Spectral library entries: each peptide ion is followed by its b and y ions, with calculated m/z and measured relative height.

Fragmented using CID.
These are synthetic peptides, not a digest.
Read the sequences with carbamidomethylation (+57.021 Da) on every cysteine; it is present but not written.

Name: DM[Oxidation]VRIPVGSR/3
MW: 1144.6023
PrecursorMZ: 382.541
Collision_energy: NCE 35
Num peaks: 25
131.579 1 y2++
160.090 1 y3++
175.119 1 y1
258.150 100 y5++
259.623 11 b4++
262.151 3 y2
263.070 20 b2
314.692 2 y6++
319.172 75 y3
364.692 24 b6++
392.743 35 y7++
414.226 20 b7++
418.241 26 y4
442.277 89 y8++
442.737 52 b8++
486.253 1 b9++
515.294 53 y5
518.239 19 b4
628.378 1 y6
631.323 42 b5
728.376 1 b6
784.479 1 y7
827.444 1 b7
883.547 1 y8
884.466 1 b8

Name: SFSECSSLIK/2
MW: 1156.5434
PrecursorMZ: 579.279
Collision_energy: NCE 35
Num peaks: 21
235.108 17 b2
260.197 9 y2
274.176 1 y5++
322.140 6 b3
354.191 1 y6++
373.281 12 y3
418.713 2 y7++
451.182 5 b4
460.313 10 y4
462.229 15 y8++
535.763 7 y9++
547.345 12 y5
611.213 3 b5
698.245 4 b6
707.376 23 y6
785.277 5 b7
836.418 16 y7
898.361 23 b8
923.450 100 y8
1011.445 16 b9
1070.519 1 y9

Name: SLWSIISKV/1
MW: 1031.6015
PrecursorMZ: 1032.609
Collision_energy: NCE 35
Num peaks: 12
333.213 8 y3
387.203 24 b3
446.297 49 y4
474.235 38 b4
559.381 43 y5
587.319 68 b5
646.413 30 y6
700.403 100 b6
787.435 69 b7
832.493 39 y7
915.530 30 b8
945.577 3 y8

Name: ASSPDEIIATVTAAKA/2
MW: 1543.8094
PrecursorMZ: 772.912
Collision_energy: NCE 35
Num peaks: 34
218.150 1 y2
246.108 1 b3
289.187 4 y3
343.161 2 b4
360.224 7 y4
366.716 1 y8++
423.258 1 y9++
458.188 1 b5
461.272 24 y5
544.322 1 y11++
560.340 15 y6
587.231 3 b6
650.361 100 y13++
661.388 28 y7
693.877 48 y14++
700.315 12 b7
728.388 10 b15++
732.425 49 y8
737.393 3 y15++
813.399 13 b8
845.509 60 y9
884.436 10 b9
958.593 20 y10
985.484 6 b10
1084.552 5 b11
1087.636 13 y11
1185.600 4 b12
1202.663 4 y12
1256.637 2 b13
1299.715 13 y13
1327.674 8 b14
1386.747 2 y14
1455.769 1 b15
1473.780 1 y15

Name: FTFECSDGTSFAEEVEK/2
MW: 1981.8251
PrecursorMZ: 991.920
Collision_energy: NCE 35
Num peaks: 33
375.224 13 y3
396.192 3 b3
504.266 30 y4
520.251 2 y9++
525.234 18 b4
548.761 2 y10++
606.275 1 y11++
633.309 32 y5
685.265 13 b5
704.346 59 y6
729.806 6 y13++
772.297 7 b6
794.328 8 y14++
851.415 48 y7
867.862 67 y15++
887.324 42 b7
938.447 100 y8
944.345 6 b8
1039.494 23 y9
1045.393 18 b9
1096.516 77 y10
1132.425 7 b10
1211.543 46 y11
1279.494 10 b11
1298.575 67 y12
1350.531 9 b12
1458.605 54 y13
1479.573 13 b13
1587.648 13 y14
1608.616 12 b14
1707.684 9 b15
1734.716 3 y15
1836.727 8 b16

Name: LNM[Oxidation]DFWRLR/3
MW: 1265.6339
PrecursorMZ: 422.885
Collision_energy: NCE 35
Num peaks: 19
175.119 1 y1
222.656 1 y3++
228.134 8 b2
288.203 1 y2
315.695 4 y4++
389.230 20 y5++
444.304 1 y3
446.743 9 y6++
490.197 5 b4
490.226 5 b7++
520.261 100 y7++
546.768 1 b8++
577.282 67 y8++
630.383 1 y4
637.265 1 b5
777.452 1 y5
823.344 1 b6
892.479 1 y6
979.445 1 b7

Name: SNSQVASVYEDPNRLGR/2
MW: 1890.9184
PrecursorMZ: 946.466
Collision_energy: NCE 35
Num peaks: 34
289.114 1 b3
345.224 2 y3
417.173 1 b4
501.326 1 y4
516.241 2 b5
560.281 1 y9++
587.278 2 b6
615.369 3 y5
653.331 5 y11++
674.310 2 b7
688.849 3 y12++
712.421 100 y6
738.384 7 y13++
773.379 5 b8
774.358 3 b14++
802.413 2 y14++
827.448 7 y7
845.929 4 y15++
859.411 2 b16++
956.491 1 y8
1065.485 2 b10
1119.554 3 y9
1180.512 11 b11
1218.623 1 y10
1277.564 1 b12
1305.655 1 y11
1376.692 2 y12
1391.607 1 b13
1475.760 1 y13
1547.708 1 b14
1603.819 1 y14
1660.792 1 b15
1690.851 1 y15
1717.814 3 b16

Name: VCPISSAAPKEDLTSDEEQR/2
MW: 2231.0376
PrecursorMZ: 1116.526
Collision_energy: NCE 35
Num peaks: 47
357.159 1 b3
432.220 2 y3
470.243 2 b4
506.268 1 b10++
557.275 1 b5
561.263 14 y4
570.790 1 b11++
611.265 1 y10++
628.303 1 b12++
644.307 1 b6
675.313 1 y11++
676.290 2 y5
715.344 3 b7
723.839 3 y12++
735.369 1 b14++
759.358 1 y13++
763.322 6 y6
786.381 8 b8
794.876 1 y14++
836.398 1 b16++
864.369 8 y7
881.908 10 y16++
883.434 1 b9
965.441 1 b18++
977.453 28 y8
986.977 100 y18++
1011.529 1 b10
1029.470 1 b19++
1066.992 9 y19++
1092.480 11 y9
1140.572 2 b11
1221.523 7 y10
1255.599 12 b12
1349.618 3 y11
1368.683 2 b13
1446.671 92 y12
1469.730 1 b14
1517.708 26 y13
1556.762 1 b15
1588.745 10 y14
1671.789 11 b16
1675.777 9 y15
1762.809 10 y16
1800.832 2 b17
1875.893 1 y17
1929.875 3 b18
1972.946 5 y18

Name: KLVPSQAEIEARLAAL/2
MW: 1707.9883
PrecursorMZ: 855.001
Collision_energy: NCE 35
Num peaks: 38
242.186 1 b2
274.176 1 y3
341.255 13 b3
387.260 1 y4
427.243 1 b8++
438.307 1 b4
493.287 1 y9++
525.340 1 b5
543.361 3 y5
548.306 2 b10++
583.824 4 b11++
614.398 19 y6
636.351 1 y12++
653.398 5 b6
661.875 4 b12++
684.878 15 y13++
718.417 4 b13++
724.435 10 b7
734.412 17 y14++
743.441 9 y7
753.936 18 b14++
789.454 19 b15++
790.954 4 y15++
856.525 1 y8
966.562 4 b9
985.568 8 y9
1056.605 12 y10
1095.604 13 b10
1166.642 5 b11
1184.663 3 y11
1271.695 4 y12
1322.743 1 b12
1368.748 100 y13
1435.827 1 b13
1467.817 7 y14
1506.864 1 b14
1577.901 1 b15
1580.901 2 y15